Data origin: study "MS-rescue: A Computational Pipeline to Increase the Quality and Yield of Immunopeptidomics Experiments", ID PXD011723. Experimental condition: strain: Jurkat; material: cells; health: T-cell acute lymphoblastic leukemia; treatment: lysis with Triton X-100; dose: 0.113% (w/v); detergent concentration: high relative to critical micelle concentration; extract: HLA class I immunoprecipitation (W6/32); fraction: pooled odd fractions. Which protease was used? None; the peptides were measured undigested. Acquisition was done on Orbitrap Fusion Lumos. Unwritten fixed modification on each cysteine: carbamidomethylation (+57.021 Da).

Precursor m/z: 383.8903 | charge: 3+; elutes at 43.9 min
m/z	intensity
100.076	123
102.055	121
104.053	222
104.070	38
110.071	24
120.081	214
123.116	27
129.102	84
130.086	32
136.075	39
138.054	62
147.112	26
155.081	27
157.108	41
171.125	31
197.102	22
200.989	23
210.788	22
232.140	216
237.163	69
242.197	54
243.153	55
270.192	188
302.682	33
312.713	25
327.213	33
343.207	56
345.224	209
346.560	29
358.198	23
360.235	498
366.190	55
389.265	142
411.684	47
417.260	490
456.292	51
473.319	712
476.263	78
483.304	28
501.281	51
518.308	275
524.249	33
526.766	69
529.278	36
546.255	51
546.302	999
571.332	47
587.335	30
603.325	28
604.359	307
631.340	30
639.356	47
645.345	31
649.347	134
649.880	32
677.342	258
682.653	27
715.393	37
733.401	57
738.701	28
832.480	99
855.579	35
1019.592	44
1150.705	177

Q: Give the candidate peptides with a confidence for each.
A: RLFEMLGRK (0.99)

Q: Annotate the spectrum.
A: 147.112 -> y1; 360.235 -> y3; 473.319 -> y4; 237.163 -> y4++; 604.359 -> y5; 302.682 -> y5++; 733.401 -> y6; 270.192 -> b2; 417.260 -> b3; 546.302 -> b4; 677.342 -> b5; 129.102 -> y1-H2O; 130.086 -> y1-NH3; 343.207 -> y3-NH3; 456.292 -> y4-NH3; 587.335 -> y5-NH3; 715.393 -> y6-H2O; 358.198 -> y6-H2O++; 529.278 -> b4-NH3; 242.197 -> a2; 389.265 -> a3; 518.308 -> a4; 649.347 -> a5; 327.213 -> int(LGR); 102.055 -> E immonium; 104.053 -> M immonium; 120.081 -> F immonium

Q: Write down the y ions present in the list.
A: y1, y3, y4, y5 and y6.